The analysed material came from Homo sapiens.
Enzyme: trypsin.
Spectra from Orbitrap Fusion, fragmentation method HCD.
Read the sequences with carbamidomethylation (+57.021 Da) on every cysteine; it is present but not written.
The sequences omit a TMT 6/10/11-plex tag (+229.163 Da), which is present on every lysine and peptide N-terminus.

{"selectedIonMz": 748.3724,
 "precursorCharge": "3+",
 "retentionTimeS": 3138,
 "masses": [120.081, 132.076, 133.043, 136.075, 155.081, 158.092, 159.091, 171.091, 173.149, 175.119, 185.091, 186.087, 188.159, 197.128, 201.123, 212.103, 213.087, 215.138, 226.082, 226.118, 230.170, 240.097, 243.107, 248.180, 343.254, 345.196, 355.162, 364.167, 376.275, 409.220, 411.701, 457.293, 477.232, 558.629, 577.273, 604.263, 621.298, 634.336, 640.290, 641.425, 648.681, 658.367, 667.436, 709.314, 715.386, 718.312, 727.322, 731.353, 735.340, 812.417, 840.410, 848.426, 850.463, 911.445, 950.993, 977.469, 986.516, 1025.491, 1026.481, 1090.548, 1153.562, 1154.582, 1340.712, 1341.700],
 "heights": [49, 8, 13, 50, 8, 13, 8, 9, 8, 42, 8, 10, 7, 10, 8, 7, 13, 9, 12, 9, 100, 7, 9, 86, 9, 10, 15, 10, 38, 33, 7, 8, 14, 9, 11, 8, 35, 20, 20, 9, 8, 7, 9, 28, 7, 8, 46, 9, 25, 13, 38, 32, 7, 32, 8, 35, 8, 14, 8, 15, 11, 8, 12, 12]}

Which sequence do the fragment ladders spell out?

A precursor at m/z 748.3724 with charge 3+ means a neutral mass of 2242.095 Da.

y ions: C-terminus first, starting mass water plus a proton (19.018):
y1 175.119: +156.101 = R
y3 409.220: +234.101 = a gap consistent with A + Y, or F + S, or H + P
y5 621.298: +212.078 = a gap consistent with D + P
y6 735.340: +114.042 = N
y7 848.426: +113.086 = L/I
y8 977.469: +129.043 = E
y9 1090.548: +113.079 = L/I
End of the y ladder to MH+: 1152.55 = a gap, not read here

b ladder as read from the N-terminus, with a proton (1.007) as the base:
b2 477.232: +476.225 = a gap consistent with C(+57.02) + S, after taking off the terminal +229.16
b3 640.290: +163.058 = Y
b4 727.322: +87.032 = S
b5 840.410: +113.088 = L/I
b6 911.445: +71.035 = A
b7 1025.491: +114.046 = N
b8 1153.562: +128.071 = Q

Sequence with mass gaps: <476.225>YSLANQLELN<212.078><234.101>R. Any L could be I.

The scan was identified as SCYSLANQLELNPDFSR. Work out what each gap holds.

- (+229.16)-SC(+57.02): calculated 476.226, observed 476.225
- PD: calculated 212.080, observed 212.078
- FS: calculated 234.100, observed 234.101
Peptide mass: 2242.089 Da (calculated).

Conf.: secure
Interpreted peaks:
  175.119 y1
  409.220 y3
  621.298 y5
  735.340 y6
  848.426 y7
  977.469 y8
  1090.548 y9
  477.232 b2
  640.290 b3
  727.322 b4
  840.410 b5
  911.445 b6
  1025.491 b7
  1153.562 b8
  158.092 y1-17
  604.263 y5-17
  718.312 y6-17
  709.314 b4-18
  812.417 a5
  185.091 internal PD-28
  186.087 internal AN
  201.123 internal SL
  212.103 internal NP
  213.087 internal PD
  243.107 internal NQ
  120.081 Imm-F
  133.043 Imm-C(cam)
  136.075 Imm-Y
  230.170 whole tag